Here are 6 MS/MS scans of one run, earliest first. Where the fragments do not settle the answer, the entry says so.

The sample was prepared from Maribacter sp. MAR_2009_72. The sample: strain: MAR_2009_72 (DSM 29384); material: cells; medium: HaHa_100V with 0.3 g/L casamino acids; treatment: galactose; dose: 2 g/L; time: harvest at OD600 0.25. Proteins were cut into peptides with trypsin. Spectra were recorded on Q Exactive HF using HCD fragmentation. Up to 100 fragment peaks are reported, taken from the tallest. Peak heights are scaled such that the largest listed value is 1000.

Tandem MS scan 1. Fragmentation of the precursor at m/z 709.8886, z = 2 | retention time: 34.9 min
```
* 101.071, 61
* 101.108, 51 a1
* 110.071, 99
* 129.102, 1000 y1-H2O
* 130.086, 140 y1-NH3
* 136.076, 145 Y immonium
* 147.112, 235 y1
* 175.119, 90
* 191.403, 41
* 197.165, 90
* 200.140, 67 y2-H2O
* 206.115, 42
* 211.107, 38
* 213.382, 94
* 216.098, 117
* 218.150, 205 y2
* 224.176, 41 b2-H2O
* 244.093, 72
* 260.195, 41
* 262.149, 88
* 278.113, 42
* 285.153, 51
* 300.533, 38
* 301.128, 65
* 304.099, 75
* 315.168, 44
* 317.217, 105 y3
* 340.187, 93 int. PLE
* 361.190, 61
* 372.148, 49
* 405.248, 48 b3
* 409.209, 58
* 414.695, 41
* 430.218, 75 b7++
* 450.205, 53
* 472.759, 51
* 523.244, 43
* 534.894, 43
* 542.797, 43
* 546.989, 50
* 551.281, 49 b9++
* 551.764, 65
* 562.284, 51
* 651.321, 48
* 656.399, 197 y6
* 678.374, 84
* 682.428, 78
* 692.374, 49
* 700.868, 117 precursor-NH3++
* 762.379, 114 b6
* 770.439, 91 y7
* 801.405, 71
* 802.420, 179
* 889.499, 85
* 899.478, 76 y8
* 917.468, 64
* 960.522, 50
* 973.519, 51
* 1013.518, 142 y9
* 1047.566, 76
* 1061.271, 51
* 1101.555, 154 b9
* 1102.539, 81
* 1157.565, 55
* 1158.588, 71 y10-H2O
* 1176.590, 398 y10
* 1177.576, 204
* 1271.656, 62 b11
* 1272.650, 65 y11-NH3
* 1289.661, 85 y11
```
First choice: KIYNENPLEVAK selected as M+1
ID confidence: 99%
Next best: nothing close
Calculated monoisotopic mass: 1416.7613 Da
Bond coverage: 10 of 11
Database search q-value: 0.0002
Order taken from the database: L8-E9

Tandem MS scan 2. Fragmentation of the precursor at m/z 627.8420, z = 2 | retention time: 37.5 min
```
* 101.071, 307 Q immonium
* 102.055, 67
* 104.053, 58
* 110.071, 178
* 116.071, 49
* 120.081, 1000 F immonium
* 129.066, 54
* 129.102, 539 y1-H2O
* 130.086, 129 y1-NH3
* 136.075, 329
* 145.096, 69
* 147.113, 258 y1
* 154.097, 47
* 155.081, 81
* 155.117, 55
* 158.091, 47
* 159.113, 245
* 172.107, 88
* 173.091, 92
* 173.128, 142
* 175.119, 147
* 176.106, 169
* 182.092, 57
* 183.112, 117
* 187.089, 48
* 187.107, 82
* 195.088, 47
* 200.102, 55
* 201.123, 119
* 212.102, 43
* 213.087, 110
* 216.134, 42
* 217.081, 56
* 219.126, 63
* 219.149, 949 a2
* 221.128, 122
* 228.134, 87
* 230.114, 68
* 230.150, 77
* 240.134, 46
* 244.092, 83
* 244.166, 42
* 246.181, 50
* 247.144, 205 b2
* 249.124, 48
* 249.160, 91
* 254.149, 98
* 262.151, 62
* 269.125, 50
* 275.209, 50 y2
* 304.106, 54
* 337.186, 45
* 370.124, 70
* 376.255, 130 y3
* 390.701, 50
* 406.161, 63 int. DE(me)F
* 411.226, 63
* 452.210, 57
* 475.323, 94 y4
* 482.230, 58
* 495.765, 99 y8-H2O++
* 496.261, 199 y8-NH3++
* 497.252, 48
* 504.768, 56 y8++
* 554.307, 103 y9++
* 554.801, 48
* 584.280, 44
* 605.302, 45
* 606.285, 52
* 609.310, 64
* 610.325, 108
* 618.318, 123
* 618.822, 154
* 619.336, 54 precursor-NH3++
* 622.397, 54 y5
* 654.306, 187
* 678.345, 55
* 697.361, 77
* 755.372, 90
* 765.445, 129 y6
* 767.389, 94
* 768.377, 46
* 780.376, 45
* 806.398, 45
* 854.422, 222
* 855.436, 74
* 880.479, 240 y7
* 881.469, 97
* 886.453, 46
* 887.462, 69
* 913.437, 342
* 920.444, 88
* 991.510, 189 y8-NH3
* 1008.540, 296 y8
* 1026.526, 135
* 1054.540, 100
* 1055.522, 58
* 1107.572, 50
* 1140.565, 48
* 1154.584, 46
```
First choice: FVQDE(me)FVTKK
ID confidence: 90%
Next best: nothing close
Calculated monoisotopic mass: 1253.6656 Da
Bond coverage: 9 of 9
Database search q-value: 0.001
Order taken from the database: none

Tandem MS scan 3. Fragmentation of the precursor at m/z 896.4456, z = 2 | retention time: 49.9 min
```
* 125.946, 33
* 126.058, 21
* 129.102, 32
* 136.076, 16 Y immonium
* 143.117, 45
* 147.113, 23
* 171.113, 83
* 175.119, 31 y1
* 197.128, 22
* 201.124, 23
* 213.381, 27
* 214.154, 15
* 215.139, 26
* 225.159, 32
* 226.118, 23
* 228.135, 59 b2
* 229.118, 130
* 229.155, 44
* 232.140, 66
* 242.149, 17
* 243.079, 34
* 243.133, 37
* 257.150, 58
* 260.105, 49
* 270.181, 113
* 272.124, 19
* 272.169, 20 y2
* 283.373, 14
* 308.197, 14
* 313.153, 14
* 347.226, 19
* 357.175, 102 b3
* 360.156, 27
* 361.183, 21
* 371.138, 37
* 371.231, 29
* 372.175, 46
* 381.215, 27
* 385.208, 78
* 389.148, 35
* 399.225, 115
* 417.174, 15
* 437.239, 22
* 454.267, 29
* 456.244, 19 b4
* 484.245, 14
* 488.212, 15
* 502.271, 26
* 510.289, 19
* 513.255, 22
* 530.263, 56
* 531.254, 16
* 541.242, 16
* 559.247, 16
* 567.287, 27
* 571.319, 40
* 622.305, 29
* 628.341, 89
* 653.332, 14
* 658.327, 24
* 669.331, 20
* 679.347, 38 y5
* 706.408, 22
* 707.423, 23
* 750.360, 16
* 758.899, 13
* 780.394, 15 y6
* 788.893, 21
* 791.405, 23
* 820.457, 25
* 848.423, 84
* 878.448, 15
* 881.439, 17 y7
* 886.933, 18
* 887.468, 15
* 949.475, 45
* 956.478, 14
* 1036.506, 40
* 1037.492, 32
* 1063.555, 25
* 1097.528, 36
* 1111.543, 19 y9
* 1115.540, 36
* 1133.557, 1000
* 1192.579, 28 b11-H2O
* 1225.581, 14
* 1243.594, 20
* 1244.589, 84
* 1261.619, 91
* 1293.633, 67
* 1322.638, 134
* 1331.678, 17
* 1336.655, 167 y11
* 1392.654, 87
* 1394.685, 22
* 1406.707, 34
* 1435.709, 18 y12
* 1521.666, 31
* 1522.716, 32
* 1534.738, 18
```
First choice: VQEVPQSE(me)TTPFYPR
ID confidence: 25%
Next best: nothing close

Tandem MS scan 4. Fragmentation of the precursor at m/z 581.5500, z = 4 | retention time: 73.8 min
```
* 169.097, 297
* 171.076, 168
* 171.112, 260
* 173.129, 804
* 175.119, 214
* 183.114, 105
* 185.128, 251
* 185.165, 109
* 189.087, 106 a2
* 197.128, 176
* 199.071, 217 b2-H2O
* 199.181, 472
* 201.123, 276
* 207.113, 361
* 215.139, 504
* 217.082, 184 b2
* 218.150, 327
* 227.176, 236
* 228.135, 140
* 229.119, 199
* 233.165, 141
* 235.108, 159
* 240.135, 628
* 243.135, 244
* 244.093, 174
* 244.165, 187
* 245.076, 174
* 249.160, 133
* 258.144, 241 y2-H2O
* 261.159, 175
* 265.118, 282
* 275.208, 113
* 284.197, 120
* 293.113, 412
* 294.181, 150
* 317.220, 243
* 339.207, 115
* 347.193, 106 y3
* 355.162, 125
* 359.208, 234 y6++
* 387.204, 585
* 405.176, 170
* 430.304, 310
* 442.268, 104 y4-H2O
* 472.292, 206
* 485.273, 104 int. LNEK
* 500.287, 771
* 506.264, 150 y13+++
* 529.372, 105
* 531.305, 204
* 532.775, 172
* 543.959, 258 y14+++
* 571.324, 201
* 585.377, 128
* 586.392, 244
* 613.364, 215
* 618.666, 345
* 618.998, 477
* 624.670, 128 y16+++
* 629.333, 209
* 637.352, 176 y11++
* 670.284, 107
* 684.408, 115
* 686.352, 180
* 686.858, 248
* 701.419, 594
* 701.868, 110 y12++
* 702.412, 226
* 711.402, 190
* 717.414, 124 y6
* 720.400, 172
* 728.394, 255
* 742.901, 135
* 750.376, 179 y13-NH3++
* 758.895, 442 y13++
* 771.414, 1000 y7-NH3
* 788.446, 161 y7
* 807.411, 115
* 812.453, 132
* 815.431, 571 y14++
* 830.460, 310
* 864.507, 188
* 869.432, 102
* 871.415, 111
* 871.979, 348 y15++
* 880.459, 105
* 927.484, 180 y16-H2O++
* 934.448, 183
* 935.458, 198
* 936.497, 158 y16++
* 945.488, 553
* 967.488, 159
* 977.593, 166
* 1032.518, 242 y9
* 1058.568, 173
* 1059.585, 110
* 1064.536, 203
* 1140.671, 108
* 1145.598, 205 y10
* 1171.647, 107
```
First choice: ESAYEILNEKIDEAEKLAEK selected as M+1
ID confidence: 99%
Next best: nothing close
Calculated monoisotopic mass: 2321.1638 Da
Bond coverage: 12 of 19
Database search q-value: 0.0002
Order taken from the database: E1-S2, A3-Y4, D12-E13, E15-L17, A18-K20

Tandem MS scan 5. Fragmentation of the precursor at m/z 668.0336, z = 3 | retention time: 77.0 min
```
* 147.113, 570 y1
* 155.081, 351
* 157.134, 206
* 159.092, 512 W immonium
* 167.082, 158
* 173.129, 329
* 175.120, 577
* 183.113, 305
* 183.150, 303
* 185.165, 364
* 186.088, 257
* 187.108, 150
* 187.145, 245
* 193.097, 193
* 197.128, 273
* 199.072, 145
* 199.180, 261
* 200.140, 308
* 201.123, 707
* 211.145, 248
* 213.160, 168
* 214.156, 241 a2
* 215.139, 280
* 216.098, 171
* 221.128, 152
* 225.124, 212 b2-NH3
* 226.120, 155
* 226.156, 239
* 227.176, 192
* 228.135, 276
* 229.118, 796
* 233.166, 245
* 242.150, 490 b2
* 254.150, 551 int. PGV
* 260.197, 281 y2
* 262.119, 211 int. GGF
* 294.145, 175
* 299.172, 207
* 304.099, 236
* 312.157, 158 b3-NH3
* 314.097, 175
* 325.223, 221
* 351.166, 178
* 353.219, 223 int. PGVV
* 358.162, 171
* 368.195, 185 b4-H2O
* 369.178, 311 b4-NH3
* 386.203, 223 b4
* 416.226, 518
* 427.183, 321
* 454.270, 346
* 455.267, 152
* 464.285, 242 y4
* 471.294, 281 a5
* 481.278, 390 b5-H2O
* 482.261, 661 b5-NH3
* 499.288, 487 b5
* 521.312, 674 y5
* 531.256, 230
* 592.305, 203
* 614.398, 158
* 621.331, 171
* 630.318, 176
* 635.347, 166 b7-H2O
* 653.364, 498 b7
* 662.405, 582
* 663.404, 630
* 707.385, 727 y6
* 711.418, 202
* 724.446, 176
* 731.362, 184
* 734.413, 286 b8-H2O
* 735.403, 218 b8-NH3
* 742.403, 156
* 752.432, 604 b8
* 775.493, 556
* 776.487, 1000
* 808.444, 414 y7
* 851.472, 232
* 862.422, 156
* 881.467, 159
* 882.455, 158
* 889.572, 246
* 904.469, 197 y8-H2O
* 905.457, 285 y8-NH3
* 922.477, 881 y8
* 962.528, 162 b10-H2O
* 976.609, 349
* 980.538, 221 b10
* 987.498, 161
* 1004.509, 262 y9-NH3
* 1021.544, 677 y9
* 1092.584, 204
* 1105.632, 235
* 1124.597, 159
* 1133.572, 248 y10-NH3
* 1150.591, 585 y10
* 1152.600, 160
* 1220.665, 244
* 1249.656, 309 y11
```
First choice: QLSGIPGVVEVNTWGGFLK selected as M+1
ID confidence: 99%
Next best: nothing close
Calculated monoisotopic mass: 2000.0731 Da
Bond coverage: 14 of 18
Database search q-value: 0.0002
Order taken from the database: Q1-L2, S3-G4, P6-G7, G16-F17

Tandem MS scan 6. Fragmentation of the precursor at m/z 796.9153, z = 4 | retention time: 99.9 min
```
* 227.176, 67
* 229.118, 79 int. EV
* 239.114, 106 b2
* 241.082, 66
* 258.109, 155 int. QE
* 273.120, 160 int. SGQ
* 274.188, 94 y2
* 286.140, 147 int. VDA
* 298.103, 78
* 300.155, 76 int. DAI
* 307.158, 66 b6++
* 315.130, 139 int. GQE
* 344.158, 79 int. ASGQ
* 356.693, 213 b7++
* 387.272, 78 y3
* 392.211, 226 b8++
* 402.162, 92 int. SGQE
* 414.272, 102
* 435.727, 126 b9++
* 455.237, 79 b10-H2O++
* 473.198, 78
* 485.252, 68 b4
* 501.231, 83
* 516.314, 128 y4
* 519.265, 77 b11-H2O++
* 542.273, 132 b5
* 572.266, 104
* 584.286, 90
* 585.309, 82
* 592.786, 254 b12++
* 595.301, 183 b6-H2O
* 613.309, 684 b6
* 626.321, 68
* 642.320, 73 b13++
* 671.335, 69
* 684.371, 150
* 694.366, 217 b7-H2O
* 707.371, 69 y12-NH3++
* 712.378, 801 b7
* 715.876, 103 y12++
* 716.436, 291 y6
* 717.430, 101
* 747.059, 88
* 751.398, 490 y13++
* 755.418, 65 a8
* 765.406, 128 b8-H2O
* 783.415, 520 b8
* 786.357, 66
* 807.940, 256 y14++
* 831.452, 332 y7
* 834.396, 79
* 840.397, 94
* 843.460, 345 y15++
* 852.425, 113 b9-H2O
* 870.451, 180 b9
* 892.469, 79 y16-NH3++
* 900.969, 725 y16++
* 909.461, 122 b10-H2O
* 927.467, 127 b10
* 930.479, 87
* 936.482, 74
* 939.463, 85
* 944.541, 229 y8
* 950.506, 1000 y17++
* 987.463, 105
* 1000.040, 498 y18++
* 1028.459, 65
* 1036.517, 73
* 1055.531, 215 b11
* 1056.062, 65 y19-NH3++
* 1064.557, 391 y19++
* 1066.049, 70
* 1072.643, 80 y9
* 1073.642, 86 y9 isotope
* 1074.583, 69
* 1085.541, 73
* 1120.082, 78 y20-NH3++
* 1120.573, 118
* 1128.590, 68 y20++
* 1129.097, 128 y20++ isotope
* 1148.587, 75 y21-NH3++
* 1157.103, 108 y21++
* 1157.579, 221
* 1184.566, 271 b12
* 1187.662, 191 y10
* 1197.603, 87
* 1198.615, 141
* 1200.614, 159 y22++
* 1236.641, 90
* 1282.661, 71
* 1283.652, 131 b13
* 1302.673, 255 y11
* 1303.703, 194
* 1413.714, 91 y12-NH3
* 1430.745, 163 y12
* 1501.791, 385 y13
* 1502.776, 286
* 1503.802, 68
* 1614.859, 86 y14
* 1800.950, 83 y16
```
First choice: HTVFGAVASGQEVVDAIAQDDKIDSLEIVR selected as M+2
ID confidence: 99%
Next best: nothing close
Calculated monoisotopic mass: 3181.6255 Da
Bond coverage: 25 of 29
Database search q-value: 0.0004
Order taken from the database: H1-T2, V3-F4, S25-L26, V29-R30